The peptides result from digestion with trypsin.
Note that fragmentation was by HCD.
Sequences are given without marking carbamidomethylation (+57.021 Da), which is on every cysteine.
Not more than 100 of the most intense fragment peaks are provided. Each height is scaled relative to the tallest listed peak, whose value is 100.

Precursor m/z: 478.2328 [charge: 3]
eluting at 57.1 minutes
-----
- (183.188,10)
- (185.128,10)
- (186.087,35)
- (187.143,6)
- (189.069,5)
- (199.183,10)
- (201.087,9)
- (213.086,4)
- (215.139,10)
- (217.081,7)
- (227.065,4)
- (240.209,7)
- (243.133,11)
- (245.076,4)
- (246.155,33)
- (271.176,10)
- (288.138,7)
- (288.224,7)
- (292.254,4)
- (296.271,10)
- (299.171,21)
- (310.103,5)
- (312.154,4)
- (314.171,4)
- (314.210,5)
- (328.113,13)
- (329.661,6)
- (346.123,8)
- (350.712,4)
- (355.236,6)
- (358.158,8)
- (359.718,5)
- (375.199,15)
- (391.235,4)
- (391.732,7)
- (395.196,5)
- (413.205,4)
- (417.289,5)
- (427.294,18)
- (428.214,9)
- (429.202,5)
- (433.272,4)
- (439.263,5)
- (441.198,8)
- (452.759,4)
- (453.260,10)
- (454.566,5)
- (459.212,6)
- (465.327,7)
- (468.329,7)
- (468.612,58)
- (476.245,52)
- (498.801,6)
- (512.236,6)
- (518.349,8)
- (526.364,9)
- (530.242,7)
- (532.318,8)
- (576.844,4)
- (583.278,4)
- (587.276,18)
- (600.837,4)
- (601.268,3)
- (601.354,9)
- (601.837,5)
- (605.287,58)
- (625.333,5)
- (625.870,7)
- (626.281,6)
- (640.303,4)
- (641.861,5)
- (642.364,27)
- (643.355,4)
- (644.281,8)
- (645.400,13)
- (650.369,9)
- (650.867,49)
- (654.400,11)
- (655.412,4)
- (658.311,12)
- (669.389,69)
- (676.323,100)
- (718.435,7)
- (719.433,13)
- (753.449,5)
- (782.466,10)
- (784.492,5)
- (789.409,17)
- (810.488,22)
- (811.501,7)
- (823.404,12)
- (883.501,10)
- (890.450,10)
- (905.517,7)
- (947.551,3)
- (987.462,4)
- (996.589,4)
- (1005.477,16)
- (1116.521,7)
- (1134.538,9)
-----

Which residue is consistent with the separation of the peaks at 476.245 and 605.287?
The gap is 129.042, which matches glutamate (E), residue mass 129.043.

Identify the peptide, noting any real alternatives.
(carb)-AALEDTLAETEAR
Conf.: very high

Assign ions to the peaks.
  186.087 b2
  246.155 y2
  271.176 a3
  299.171 b3
  314.171 internal ALE
  328.113 internal EDT-H2O
  329.661 y6-H2O++
  346.123 internal EDT
  358.158 internal LED
  375.199 y3
  428.214 b4
  476.245 y4
  587.276 y5-H2O
  605.287 y5
  626.281 b6-H2O
  644.281 b6
  658.311 y6-H2O
  676.323 y6
  789.409 y7
  890.450 y8
  987.462 y9-H2O
  1005.477 y9
  1116.521 y10-H2O